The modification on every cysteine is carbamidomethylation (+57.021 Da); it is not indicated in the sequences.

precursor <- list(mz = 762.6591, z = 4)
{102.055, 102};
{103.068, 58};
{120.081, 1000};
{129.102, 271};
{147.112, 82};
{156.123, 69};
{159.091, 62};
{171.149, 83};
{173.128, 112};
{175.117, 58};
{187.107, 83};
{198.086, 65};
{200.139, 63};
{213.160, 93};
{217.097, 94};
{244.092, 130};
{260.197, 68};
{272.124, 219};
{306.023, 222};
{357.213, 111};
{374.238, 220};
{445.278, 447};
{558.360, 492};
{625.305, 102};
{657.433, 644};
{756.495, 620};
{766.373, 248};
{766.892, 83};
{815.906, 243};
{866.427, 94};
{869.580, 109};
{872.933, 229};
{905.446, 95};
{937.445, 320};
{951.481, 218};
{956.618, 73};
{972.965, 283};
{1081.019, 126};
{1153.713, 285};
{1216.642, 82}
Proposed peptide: DVGLKKEDIAM(ox)WEVNEAFSLVVLANIK (confidence 99%)
Mods: oxidation on M11
Intensity explained: 80%
Cleavages seen: 16 of 26
Source protein: Acetyl-CoA acetyltransferase, mitochondrial (ACAT1, P24752)
Protein's organism: Homo sapiens
Measured neutral mass: 3046.607 Da
Explained peaks: 120.081 = imm F | 657.433 = y6 | 756.495 = y7 | 558.360 = y5 | 445.278 = y4 | 937.445 = b16^2 | 972.965 = b17^2 | 129.102 = y1-H2O | 766.373 = b13^2 | 815.906 = b14^2 | 872.933 = b15^2 | 374.238 = y3 | 272.124 = b3 | 244.092 = internal-NE | 1081.019 = b19-H2O^2 | 357.213 = y3-NH3 | 869.580 = y8 | 102.055 = imm E | 625.305 = b16^3 | 213.160 = internal-LV | 187.107 = a2 | 147.112 = y1 | 1216.642 = b11 | 956.618 = y9 | 260.197 = y2 | 159.091 = imm W

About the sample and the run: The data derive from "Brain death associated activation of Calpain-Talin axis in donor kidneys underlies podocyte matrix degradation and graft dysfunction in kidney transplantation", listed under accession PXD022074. Source species: Homo sapiens. Sample conditions: run type: fraction series; material: kidney cortex biopsy, pooled; fraction: gel slice 15. The sample was digested using trypsin. Run on Q Exactive HF.